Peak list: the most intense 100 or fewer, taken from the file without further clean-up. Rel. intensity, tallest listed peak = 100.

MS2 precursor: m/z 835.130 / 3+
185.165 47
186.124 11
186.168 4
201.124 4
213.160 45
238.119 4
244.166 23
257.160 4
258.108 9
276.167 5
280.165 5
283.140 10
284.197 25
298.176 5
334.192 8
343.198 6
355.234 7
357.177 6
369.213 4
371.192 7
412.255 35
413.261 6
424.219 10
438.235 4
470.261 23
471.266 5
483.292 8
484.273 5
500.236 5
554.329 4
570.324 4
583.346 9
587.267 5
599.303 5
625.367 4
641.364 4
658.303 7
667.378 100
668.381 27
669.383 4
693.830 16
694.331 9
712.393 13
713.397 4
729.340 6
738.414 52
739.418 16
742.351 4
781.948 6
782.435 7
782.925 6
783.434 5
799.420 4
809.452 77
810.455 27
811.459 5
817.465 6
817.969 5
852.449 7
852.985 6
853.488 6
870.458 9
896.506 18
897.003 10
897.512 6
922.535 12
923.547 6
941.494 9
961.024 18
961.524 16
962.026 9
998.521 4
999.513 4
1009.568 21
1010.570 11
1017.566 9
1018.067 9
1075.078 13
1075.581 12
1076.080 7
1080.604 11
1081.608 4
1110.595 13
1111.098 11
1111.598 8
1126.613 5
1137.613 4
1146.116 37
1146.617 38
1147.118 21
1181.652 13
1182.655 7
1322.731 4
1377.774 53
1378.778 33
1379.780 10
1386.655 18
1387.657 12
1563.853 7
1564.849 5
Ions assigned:
m/z 244.17: y2 +PK
m/z 412.26: y4 +PA
m/z 483.29: y5 +A
m/z 570.32: y6 +S
m/z 667.38: y7 +P
m/z 334.19: y7++
m/z 738.41: y8 +A
m/z 809.45: y9 +A
m/z 922.54: y10 +I
m/z 1009.57: y11 +S
m/z 1080.60: y12 +A
m/z 1181.65: y13 +T
m/z 1377.77: y15 +PV
m/z 781.95: y17++ +GK
m/z 817.47: y18++ +A
m/z 852.99: y19++ +A
m/z 896.51: y20++ +S
m/z 961.02: y21++ +E
m/z 1017.57: y22++ +I
m/z 1075.08: y23++ +D
m/z 1110.60: y24++ +A
m/z 1146.12: y25++ +A
m/z 213.16: b2 +IV
m/z 284.20: b3 +A
m/z 355.23: b4 +A
m/z 470.26: b5 +D
m/z 583.35: b6 +I
m/z 712.39: b7 +E
m/z 799.42: b8 +S
m/z 870.46: b9 +A
m/z 941.49: b10 +A
m/z 998.52: b11 +G
m/z 1126.61: b12 +K
m/z 1322.73: b14 +PV
m/z 298.18: y3-NH3
m/z 852.45: b9-H2O
m/z 185.17: a2
m/z 186.12: int(GK)
m/z 201.12: int(VT)
m/z 257.16: int(AGK)
m/z 258.11: int(AAD)
m/z 343.20: int(ASIA)
m/z 357.18: int(VAAD)
m/z 369.21: int(PVTA)
m/z 371.19: int(AADI)
m/z 424.22: int(PSAPA)
m/z 186.17: a2 isotope
m/z 413.26: y4 isotope
m/z 471.27: b5 isotope
m/z 668.38: y7 isotope
m/z 669.38: y7 2nd isotope
m/z 713.40: b7 isotope
m/z 739.42: y8 isotope
m/z 810.46: y9 isotope
m/z 811.46: y9 2nd isotope
m/z 817.97: y18++ isotope
m/z 853.49: y19++ isotope
m/z 897.00: y20++ isotope
m/z 897.51: y20++ 2nd isotope
m/z 923.55: y10 isotope
m/z 961.52: y21++ isotope
m/z 962.03: y21++ 2nd isotope
m/z 1010.57: y11 isotope
m/z 1018.07: y22++ isotope
m/z 1075.58: y23++ isotope
m/z 1076.08: y23++ 2nd isotope
m/z 1081.61: y12 isotope
m/z 1111.10: y24++ isotope
m/z 1111.60: y24++ 2nd isotope
m/z 1146.62: y25++ isotope
m/z 1147.12: y25++ 2nd isotope
m/z 1182.66: y13 isotope
m/z 1378.78: y15 isotope
m/z 1379.78: y15 2nd isotope
Shortlist:
1. IVAADIESAAGKPVTASIAAPSAPAPK [99%]
Modifications: none; Elemental formula: C111H187N29O36; Calculated mass: 2502.3694 Da; Share of listed intensity explained: 87%; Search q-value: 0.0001; Taxon: Synechocystis sp.; Observed mass: 2502.368 Da; Order not fixed by the main ion series: I1-V2, P13-V14, P24-A25, P26-K27

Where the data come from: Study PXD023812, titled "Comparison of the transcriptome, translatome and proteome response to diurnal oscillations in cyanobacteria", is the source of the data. The sample derives from Synechocystis sp. PCC 6803 substr. GT-I. For digestion, trypsin was used. Instrument used: Q Exactive HF. Fragmentation used: HCD.